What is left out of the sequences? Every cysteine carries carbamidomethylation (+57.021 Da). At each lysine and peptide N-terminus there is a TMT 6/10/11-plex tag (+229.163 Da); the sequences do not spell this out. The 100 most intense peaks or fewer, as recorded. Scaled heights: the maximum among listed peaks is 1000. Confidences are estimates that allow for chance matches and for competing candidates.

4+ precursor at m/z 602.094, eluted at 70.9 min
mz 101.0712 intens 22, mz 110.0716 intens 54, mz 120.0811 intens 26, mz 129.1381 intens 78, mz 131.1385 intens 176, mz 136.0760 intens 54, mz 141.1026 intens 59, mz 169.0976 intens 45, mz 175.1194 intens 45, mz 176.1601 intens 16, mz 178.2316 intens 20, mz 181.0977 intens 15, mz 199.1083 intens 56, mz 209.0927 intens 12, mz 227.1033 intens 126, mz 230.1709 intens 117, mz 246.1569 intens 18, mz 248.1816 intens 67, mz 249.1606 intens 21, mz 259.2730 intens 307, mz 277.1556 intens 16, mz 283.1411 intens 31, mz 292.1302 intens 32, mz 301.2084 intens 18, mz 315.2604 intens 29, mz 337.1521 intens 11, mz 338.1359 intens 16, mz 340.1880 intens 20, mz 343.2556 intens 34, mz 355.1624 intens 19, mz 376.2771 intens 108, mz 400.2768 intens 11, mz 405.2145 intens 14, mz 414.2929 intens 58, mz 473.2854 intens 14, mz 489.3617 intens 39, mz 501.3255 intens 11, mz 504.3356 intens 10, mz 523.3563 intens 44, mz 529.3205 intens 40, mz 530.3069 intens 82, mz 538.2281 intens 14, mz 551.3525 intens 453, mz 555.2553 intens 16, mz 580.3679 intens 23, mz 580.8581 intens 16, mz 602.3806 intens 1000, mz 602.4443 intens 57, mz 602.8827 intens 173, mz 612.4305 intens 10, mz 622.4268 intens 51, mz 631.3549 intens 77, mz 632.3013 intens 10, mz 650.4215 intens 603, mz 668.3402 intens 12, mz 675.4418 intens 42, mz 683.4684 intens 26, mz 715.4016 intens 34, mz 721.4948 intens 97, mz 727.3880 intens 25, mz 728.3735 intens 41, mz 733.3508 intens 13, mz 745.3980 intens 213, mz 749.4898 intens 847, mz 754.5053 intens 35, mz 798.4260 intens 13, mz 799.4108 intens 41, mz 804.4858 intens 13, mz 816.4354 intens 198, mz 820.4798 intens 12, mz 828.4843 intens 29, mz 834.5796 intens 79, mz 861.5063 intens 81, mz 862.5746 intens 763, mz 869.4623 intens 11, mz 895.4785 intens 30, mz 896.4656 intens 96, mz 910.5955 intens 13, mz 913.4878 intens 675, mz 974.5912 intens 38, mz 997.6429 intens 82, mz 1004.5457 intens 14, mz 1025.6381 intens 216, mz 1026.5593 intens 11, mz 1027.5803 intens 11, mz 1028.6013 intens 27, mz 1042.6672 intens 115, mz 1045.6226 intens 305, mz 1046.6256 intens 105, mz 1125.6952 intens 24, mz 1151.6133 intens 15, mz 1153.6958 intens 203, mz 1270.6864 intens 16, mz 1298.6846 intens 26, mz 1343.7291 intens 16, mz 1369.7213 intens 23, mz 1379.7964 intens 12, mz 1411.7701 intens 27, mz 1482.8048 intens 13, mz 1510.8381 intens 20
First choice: ALHVVLYQPEIPANTGNIAR
Estimated probability: 0.99
Not ruled out: n/a
Theoretical neutral mass: 2404.3430 Da | Matched intensity: 66% | Backbone bonds with an ion: 17 of 19 | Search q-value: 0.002 | Protein: Putative tRNA (cytidine(34)-2'-O)-methyltransferase (cspR, O31590) | Residues: 5-24 | Taxon: Bacillus subtilis | Measured neutral mass: 2404.347 Da | Specificity: one end was not made by the enzyme | Residues the ladder does not order: P9-E10, N17-I18
Fragment annotation: [(101.0712, "Q immonium"), (110.0716, "H immonium"), (129.1381, "reporter ion"), (131.1385, "reporter ion"), (136.0760, "Y immonium"), (141.1026, "internal PA-CO"), (169.0976, "internal PA"), (175.1194, "y1"), (199.1083, "internal PE-CO"), (209.0927, "internal PE-H2O"), (227.1033, "internal PE"), (230.1709, "whole tag"), (246.1569, "y2"), (249.1606, "internal LY-CO"), (277.1556, "internal LY"), (283.1411, "internal PAN"), (292.1302, "internal YQ"), (301.2084, "b1"), (337.1521, "internal QPE-H2O"), (340.1880, "internal PEI"), (355.1624, "internal QPE"), (405.2145, "internal LYQ"), (414.2929, "b2"), (473.2854, "y4"), (523.3563, "a3"), (530.3069, "y5"), (551.3525, "b3"), (555.2553, "internal PANTGN"), (622.4268, "a4"), (631.3549, "y6"), (650.4215, "b4"), (721.4948, "a5"), (727.3880, "y7-H2O"), (728.3735, "y7-NH3"), (745.3980, "y7"), (749.4898, "b5"), (798.4260, "y8-H2O"), (799.4108, "y8-NH3"), (816.4354, "y8"), (834.5796, "a6"), (862.5746, "b6"), (895.4785, "y9-H2O"), (896.4656, "y9-NH3"), (913.4878, "y9"), (997.6429, "a7"), (1025.6381, "b7"), (1125.6952, "a8"), (1153.6958, "b8"), (1379.7964, "b10")]

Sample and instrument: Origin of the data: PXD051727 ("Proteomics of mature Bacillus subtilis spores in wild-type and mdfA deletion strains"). Sample from Bacillus subtilis PY79. Recorded for this sample: strain: PY79; material: mature spores; extract: high pH reversed-phase peptide fraction; fraction: 6. Digestion protease: trypsin. The mass spectrometer was Orbitrap Fusion.